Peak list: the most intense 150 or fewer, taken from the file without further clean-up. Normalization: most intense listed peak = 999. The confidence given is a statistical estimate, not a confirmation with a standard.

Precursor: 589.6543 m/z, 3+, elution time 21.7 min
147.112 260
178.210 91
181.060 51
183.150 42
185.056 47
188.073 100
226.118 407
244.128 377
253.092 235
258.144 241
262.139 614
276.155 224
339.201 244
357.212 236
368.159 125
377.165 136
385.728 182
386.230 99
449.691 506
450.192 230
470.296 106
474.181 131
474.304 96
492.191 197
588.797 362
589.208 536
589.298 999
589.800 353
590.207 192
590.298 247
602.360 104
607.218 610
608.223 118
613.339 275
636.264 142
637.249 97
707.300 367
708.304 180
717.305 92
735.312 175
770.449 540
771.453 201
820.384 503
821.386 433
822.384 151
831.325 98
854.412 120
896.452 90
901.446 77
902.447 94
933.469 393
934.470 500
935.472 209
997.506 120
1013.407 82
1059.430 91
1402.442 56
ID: LRSQQPDATPAQIVSR (0.90)
Modifications: none
Molecular formula: C74H127N25O25
Theoretical neutral mass: 1765.9435 Da
Precursor mass error: -1.4 ppm
Explained intensity: 13%
Backbone bonds with an ion: 5 of 15
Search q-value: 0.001
Precursor neutral mass: 1765.941 Da
Residues whose order the peaks leave open: L1-Q5, P6-A8, P10-A11, I13-R16
Assigned peaks: 385.73 (y7(2+)) | 386.23 (y7(2+) iso1) | 474.30 (y4) | 602.36 (y5) | 613.34 (b5) | 770.45 (y7) | 771.45 (y7 iso1) | 896.45 (b8) | 997.51 (b9)
Looks chimeric with: DKLLANMDEK, 2+, precursor 588.80. Ions: 147.11 (y1) | 244.13 (b2) | 276.16 (y2) | 357.21 (b3) | 470.30 (b4) | 636.26 (y5) | 707.30 (y6) | 820.38 (y7) | 901.45 (b8) | 933.47 (y8)

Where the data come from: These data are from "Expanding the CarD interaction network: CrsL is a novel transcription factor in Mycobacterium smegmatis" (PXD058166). Material from Mycolicibacterium smegmatis was analysed. Sample details: material: cells; genotype: ApeB-FLAG; treatment: anhydrotetracycline induction; dose: 10 ng/mL anhydrotetracycline; time: stationary phase (24 h); medium: Middlebrook 7H9 with 0.2% glycerol and 0.05% Tween 80; extract: anti-FLAG immunoprecipitation eluate. Digestion: trypsin. Spectra from Orbitrap Fusion Lumos, fragmentation method HCD.